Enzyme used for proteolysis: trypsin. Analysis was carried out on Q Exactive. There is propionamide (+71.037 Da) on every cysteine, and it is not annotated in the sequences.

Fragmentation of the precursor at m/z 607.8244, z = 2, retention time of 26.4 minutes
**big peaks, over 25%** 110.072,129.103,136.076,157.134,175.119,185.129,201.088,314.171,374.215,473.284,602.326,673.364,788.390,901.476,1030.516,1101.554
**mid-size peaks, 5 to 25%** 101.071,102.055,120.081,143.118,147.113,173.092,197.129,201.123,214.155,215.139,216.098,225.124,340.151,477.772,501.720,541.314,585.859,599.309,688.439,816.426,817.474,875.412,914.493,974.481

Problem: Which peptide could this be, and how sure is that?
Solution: IAELDAEVAQR (confidence 99%)

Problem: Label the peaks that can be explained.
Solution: {"175.119": "y1", "374.215": "y3", "473.284": "y4", "602.326": "y5", "673.364": "y6", "788.390": "y7", "901.476": "y8", "1030.516": "y9", "1101.554": "y10", "185.129": "b2", "314.171": "b3", "157.134": "a2", "599.309": "parent-17^2", "173.092": "AE-28 internal", "201.088": "AE internal", "101.071": "imm. Q", "102.055": "imm. E"}

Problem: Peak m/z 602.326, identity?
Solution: The peak at m/z 602.326 belongs to y5, i.e. the last 5 residues (EVAQR), charge 1+.

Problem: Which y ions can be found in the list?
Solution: y1, y3, y4, y5, y6, y7, y8, y9 and y10.

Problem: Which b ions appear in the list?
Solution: b2 and b3.